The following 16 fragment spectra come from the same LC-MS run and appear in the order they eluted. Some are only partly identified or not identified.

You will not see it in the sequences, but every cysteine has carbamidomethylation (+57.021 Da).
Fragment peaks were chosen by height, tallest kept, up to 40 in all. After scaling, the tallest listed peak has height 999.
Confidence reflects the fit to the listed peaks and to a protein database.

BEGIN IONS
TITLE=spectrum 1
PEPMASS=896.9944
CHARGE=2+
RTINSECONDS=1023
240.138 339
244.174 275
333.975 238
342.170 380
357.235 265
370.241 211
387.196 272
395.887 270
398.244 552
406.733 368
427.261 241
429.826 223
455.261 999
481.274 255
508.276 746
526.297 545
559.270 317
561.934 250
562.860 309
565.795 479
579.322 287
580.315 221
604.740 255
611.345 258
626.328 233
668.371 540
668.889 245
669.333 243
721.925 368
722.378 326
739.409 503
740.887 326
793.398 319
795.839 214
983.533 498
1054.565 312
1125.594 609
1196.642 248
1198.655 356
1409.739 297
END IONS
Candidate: AQLAAAAAAAGGGGPAGSKAPK
ID confidence: fairly confident, 90%
Could also be: -
Precursor error: +8.4 ppm
Source protein: 3-methyl-2-oxobutanoate hydroxymethyltransferase (CHLRE_12g508550v5, A0A2K3D2Q6)
Protein positions: 584-605
Precursor neutral mass: 1791.974 Da
Fragment ions: b5 455.261 | b6 526.297 | b7-H2O 579.322 | b7-NH3 580.315 | b8 668.371 | b9-NH3 722.378 | b9 739.409 | y19²⁺ 740.887 | y12 983.533 | y13 1054.565 | y14 1125.594 | y15 1196.642 | y18 1409.739

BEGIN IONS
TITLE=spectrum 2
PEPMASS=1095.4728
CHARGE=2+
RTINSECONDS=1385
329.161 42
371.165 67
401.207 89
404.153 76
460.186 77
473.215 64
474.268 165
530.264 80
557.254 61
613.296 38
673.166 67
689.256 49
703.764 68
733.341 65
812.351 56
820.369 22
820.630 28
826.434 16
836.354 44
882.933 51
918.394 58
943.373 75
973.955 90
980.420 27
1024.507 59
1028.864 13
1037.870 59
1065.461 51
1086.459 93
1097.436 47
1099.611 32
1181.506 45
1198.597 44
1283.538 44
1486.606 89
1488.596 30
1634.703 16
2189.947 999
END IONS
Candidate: AAGGGGWFGSSSSSSSSGSDAGAGAK
ID confidence: fairly confident, 90%
Could also be: -
Precursor error: +2.4 ppm
Source protein: Prostaglandin E synthase 2 (CHLRE_07g319100v5, A0A2K3DIW8)
Protein positions: 200-225
Precursor neutral mass: 2188.931 Da
Fragment ions: b6 371.165 | y6 474.268 | b7 557.254 | y9 733.341 | y10 820.369 | prec-H2O²⁺ 1086.459 | b15 1283.538 | y18 1486.606

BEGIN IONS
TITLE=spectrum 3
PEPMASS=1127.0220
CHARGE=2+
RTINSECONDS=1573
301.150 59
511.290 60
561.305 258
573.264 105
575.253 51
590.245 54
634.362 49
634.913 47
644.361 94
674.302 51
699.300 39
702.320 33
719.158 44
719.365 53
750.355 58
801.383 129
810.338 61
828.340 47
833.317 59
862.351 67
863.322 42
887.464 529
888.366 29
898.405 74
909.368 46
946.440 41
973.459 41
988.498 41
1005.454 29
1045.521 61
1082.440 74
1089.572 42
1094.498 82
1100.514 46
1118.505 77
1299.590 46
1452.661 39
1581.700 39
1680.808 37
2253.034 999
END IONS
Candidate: MLVDGGVEYEDGTPASASQQAK
ID confidence: fairly confident, 90%
Could also be: -
Precursor error: +1.2 ppm
Source protein: Cytochrome c1 (cyc1, Q9FQ96)
Protein positions: 236-257
Precursor neutral mass: 2252.029 Da
Fragment ions: y5 561.305 | b6 573.264 | y7 719.365 | b8 801.383 | y9 887.464 | b9-H2O 946.440 | y10 988.498 | y11 1045.521 | prec-NH3²⁺ 1118.505 | y14 1452.661 | y15 1581.700 | prec 2253.034

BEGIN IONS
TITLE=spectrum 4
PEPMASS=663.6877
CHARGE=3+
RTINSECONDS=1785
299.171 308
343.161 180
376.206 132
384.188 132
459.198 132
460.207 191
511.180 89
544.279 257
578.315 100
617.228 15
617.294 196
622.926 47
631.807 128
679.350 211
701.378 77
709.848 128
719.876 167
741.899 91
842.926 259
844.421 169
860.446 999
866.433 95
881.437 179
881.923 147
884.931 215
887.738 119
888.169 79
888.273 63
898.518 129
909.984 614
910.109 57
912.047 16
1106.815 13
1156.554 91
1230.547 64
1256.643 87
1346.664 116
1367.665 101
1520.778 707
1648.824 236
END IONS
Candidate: AVVAQYNAEQLITQRER
ID confidence: fairly confident, 90%
Could also be: -
Precursor error: -1.3 ppm
Source protein: Prohibitin (CHLRE_12g519350v5, A8J633)
Protein positions: 137-153
Precursor neutral mass: 1988.041 Da
Fragment ions: internal-VAQ 299.171 | y9-NH3²⁺ 578.315 | y11²⁺ 679.350 | y14²⁺ 860.446 | y7-NH3 898.518 | y15²⁺ 909.984 | y12 1520.778 | y13 1648.824

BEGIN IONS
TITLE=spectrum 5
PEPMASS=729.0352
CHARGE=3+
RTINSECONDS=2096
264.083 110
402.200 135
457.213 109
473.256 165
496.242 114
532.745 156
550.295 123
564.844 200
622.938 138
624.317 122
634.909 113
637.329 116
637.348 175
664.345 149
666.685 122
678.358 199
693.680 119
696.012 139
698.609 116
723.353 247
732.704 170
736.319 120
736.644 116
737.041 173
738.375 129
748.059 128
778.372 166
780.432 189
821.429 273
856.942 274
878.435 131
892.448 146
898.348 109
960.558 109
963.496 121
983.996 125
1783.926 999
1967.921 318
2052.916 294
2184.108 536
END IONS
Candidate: STNVAAGEAGGITQHIGAFEVR
ID confidence: tentative, 60%
Could also be: -
Precursor neutral mass: 2184.084 Da
Fragment ions: b4 402.200 | y4 550.295 | y6 678.358 | prec-NH3³⁺ 723.353 | y16²⁺ 821.429 | y17²⁺ 856.942 | y18²⁺ 892.448 | y18 1783.926

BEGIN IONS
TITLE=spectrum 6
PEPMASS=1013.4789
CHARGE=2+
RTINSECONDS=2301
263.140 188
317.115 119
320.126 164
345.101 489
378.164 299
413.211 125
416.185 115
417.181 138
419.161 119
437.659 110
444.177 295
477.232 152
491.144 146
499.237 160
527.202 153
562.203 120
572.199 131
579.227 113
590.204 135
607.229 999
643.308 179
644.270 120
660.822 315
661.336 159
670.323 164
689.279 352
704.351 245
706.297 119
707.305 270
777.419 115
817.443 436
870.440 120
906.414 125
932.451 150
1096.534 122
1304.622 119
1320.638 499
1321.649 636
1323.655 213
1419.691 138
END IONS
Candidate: NDDVYVPQYDISLAEER
ID confidence: fairly confident, 90%
Could also be: -
Precursor error: +5.2 ppm
Source protein: Acyl-coenzyme A oxidase (CHLRE_11g467350v5, A0A2K3D821)
Protein positions: 55-71
Precursor neutral mass: 2024.943 Da
Fragment ions: a3 317.115 | b3 345.101 | internal-DVY 378.164 | y3-NH3 416.185 | b4 444.177 | internal-DVYV 477.232 | b5-NH3 590.204 | b5 607.229 | y11²⁺ 660.822 | b6-NH3 689.279 | y6 704.351 | b6 706.297 | y7 817.443 | y8 932.451 | y11 1320.638 | y11 isotope 1321.649 | y12 1419.691

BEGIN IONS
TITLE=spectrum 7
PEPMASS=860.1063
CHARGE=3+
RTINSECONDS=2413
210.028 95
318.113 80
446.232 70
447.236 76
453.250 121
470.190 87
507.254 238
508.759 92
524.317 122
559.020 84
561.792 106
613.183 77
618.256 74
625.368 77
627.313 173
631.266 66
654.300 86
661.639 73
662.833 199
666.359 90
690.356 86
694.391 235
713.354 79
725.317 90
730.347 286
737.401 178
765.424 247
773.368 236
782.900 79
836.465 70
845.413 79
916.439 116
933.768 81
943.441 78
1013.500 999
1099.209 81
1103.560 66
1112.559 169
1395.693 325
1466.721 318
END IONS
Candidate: MAELDAVAAAAPAAAAAVPAAGAAEGGGGAK
ID confidence: fairly confident, 90%
Could also be: -
Precursor error: +4.4 ppm
Precursor neutral mass: 2577.297 Da
Fragment ions: y6 446.232 | y13²⁺ 507.254 | b6 631.266 | y18-NH3²⁺ 690.356 | b7 730.347 | y20²⁺ 782.900 | y11 845.413 | y12 916.439 | b10 943.441 | y13 1013.500 | y14 1112.559 | b16 1395.693 | b17 1466.721

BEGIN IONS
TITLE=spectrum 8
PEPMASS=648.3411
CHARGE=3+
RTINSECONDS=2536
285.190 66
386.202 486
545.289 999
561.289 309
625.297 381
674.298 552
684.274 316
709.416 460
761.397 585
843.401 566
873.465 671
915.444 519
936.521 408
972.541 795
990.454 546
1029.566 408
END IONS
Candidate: IGVMGGEQAAGVLAQVEADK
ID confidence: fairly confident, 90%
Could also be: -
Precursor error: +9.5 ppm
Source protein: methylcrotonoyl-CoA carboxylase (CHLRE_03g181200v5, A0A2K3DXT5)
Protein positions: 514-533
Precursor neutral mass: 1942.001 Da
Fragment ions: y5 561.289 | b9 843.401 | y8 873.465 | y19²⁺ 915.444 | y9 972.541 | y10 1029.566

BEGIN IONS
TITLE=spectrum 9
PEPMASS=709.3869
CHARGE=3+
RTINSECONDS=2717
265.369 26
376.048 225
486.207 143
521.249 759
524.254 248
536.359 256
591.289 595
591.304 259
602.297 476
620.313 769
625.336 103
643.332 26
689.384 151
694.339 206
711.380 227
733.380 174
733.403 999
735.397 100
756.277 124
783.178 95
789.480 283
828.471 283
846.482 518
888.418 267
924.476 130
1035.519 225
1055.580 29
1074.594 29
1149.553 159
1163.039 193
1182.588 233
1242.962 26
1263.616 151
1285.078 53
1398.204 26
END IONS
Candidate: DAGVQPKDIQEVLLVGGMTR
ID confidence: fairly confident, 90%
Could also be: -
Precursor error: +8.8 ppm
Source protein: Uncharacterized protein (CHLRE_09g393200v5, A0A2K3DDD4)
Protein positions: 358-377
Precursor neutral mass: 2125.139 Da
Fragment ions: y5 521.249 | b11²⁺ 591.289 | y6-H2O 602.297 | y6 620.313 | y7 733.403 | y15²⁺ 828.471 | y8 846.482 | b9 924.476 | b10-NH3 1035.519 | y10 1074.594 | b12-NH3 1263.616

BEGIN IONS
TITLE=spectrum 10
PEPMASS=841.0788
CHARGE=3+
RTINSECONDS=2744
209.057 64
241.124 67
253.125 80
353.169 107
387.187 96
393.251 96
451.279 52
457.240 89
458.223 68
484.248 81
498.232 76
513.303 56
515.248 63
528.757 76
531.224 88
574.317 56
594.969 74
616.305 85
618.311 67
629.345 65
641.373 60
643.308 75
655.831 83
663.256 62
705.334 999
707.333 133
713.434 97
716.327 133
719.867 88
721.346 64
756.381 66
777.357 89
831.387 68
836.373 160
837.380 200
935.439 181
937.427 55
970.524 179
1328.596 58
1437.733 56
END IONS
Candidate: TADVAGQITLPEGTTMVMPGDNFR
ID confidence: fairly confident, 90%
Could also be: -
Precursor error: +6.2 ppm
Source protein: Elongation factor Tu (CHLRE_06g259150v5, A0A2K3DML6)
Protein positions: 386-409
Precursor neutral mass: 2520.215 Da
Fragment ions: y6²⁺ 353.169 | b4 387.187 | b5 458.223 | b6 515.248 | internal-PGDNF 531.224 | b7 643.308 | y6 705.334 | b8 756.381 | y7 836.373 | y8 935.439 | b10 970.524 | b15-H2O 1437.733

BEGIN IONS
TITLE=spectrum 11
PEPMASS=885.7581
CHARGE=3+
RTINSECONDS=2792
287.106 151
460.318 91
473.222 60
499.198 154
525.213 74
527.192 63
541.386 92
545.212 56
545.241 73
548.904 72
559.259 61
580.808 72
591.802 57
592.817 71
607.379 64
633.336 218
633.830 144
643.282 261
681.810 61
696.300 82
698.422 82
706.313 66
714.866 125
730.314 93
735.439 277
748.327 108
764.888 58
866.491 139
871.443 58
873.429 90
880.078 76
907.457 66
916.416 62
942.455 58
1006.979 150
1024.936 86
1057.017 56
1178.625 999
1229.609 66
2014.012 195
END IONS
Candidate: NGDAWVEAAGQQYSPSQMGAFVLTK
ID confidence: fairly confident, 90%
Could also be: -
Precursor error: +3.4 ppm
Source protein: Uncharacterized protein (CHLRE_09g393200v5, A0A2K3DDD4)
Protein positions: 136-160
Precursor neutral mass: 2654.252 Da
Fragment ions: y4 460.318 | b5-NH3 527.192 | y11-H2O²⁺ 580.808 | y5 607.379 | y12²⁺ 633.336 | b6 643.282 | y13²⁺ 714.866 | y7 735.439 | y8 866.491 | y16²⁺ 871.443 | prec-NH3³⁺ 880.078 | y18²⁺ 942.455 | y19²⁺ 1006.979 | y11 1178.625

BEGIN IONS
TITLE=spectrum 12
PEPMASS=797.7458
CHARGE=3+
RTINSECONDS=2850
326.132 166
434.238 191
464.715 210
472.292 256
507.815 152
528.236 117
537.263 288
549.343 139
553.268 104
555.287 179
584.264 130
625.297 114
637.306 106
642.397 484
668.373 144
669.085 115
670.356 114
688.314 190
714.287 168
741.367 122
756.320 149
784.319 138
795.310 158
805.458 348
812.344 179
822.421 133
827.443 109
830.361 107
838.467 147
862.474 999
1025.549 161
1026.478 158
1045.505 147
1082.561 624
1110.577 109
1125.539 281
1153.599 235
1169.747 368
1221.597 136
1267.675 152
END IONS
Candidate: QVEDVDSGPVVLAGYGYGLPISR
ID confidence: fairly confident, 90%
Could also be: -
Precursor error: +1.6 ppm
Source protein: Protein-serine/threonine kinase (CHLRE_05g241750v5, A8I520)
Protein positions: 342-364
Precursor neutral mass: 2390.216 Da
Fragment ions: y4 472.292 | b5-H2O 553.268 | y6 642.397 | y7 805.458 | b8-H2O 812.344 | b8 830.361 | y8 862.474 | y9 1025.549 | b10 1026.478 | y10 1082.561 | b11 1125.539 | y11 1153.599 | b12-NH3 1221.597

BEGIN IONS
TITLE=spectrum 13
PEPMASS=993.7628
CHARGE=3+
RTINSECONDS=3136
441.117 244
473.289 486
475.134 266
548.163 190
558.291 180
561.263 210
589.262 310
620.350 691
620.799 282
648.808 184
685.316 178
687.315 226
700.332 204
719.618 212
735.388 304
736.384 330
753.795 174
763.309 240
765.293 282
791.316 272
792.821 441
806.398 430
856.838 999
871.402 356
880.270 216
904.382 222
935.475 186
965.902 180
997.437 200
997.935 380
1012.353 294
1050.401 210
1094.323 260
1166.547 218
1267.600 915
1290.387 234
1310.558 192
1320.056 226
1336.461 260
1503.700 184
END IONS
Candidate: VLMPDEWDPALMGDDEDDEADFINAR
ID confidence: fairly confident, 90%
Could also be: -
Precursor error: +2.7 ppm
Source protein: Nucleoside diphosphate kinase 6 (CHLRE_16g654300v5, Q69B19)
Protein positions: 202-227
Precursor neutral mass: 2978.267 Da
Fragment ions: y4 473.289 | internal-DDED 475.134 | y5 620.350 | b6 685.316 | y6 735.388 | y13-H2O²⁺ 753.795 | y14²⁺ 791.316 | y15²⁺ 856.838 | b7 871.402 | y16-H2O²⁺ 904.382 | y8 935.475 | y18²⁺ 997.437 | y18²⁺ isotope 997.935 | b11 1267.600

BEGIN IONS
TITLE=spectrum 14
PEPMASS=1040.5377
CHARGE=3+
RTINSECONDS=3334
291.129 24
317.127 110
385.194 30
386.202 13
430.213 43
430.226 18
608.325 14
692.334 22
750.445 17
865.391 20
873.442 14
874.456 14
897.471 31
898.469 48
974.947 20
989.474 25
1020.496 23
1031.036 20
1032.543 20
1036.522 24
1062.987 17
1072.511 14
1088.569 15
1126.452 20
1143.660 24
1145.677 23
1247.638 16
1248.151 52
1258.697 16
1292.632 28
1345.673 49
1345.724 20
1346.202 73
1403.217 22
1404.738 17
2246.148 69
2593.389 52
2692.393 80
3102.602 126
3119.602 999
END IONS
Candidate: QGMLPVTFANPADYDKIDPTDTISIVGLK
ID confidence: fairly confident, 90%
Could also be: -
Precursor error: +0.5 ppm
Source protein: Aconitate hydratase, mitochondrial (CHLRE_01g042750v5, A0A2K3E7I5)
Protein positions: 746-774
Precursor neutral mass: 3118.591 Da
Fragment ions: b3 317.127 | b4 430.213 | b6-H2O 608.325 | y14²⁺ 750.445 | b8 874.456 | y19²⁺ 1031.036 | y11 1143.660 | y23²⁺ 1247.638 | y12 1258.697 | y25²⁺ 1345.724 | y21 2246.148 | y24 2593.389 | prec 3119.602

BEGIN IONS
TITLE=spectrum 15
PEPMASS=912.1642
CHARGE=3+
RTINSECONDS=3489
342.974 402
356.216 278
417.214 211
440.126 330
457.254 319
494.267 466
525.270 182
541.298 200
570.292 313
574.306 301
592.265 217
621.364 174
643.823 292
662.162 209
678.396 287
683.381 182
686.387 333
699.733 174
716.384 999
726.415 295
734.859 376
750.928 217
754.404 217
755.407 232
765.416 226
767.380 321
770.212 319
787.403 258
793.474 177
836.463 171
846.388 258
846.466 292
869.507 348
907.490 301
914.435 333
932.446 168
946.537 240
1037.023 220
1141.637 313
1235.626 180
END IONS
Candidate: VAAAAADLALPEPLPVAAADAASLAGVYR
ID confidence: fairly confident, 90%
Could also be: -
Precursor error: +0.2 ppm
Source protein: EF-hand domain-containing protein (CHLRE_08g375200v5, A0A2K3DHN4)
Protein positions: 675-703
Precursor neutral mass: 2733.471 Da
Fragment ions: y4 494.267 | b7 570.292 | y6 678.396 | b8 683.381 | y15²⁺ 716.384 | a9 726.415 | b9 754.404 | y7 765.416 | y8 836.463 | y9 907.490 | b11-H2O 946.537 | y13 1235.626

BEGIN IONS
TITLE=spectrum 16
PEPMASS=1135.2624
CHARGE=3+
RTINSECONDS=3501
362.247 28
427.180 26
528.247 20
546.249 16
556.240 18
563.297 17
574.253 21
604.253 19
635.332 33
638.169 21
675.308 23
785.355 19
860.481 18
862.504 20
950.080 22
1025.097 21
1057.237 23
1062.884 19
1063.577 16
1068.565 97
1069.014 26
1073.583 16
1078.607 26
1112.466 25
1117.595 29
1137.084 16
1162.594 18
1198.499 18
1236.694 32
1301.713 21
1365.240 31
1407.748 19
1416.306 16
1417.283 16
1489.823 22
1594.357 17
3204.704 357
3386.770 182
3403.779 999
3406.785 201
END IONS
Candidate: EAPEFTEQSTEQEILVTGIKVVDLLAPYQR
ID confidence: tentative, 60%
Could also be: -
Precursor neutral mass: 3402.765 Da
Fragment ions: b4 427.180 | b5-H2O 556.240 | y4 563.297 | b5 574.253 | b6 675.308 | y28³⁺ 1068.565 | y22²⁺ 1236.694 | y24²⁺ 1365.240 | prec 3403.779

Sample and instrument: organism=Chlamydomonas reinhardtii. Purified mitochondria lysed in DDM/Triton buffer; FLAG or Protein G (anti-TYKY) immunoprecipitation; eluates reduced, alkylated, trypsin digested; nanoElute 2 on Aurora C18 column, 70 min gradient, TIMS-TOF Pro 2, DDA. The enzyme used for digestion was trypsin. The peptides were measured on Q Exactive.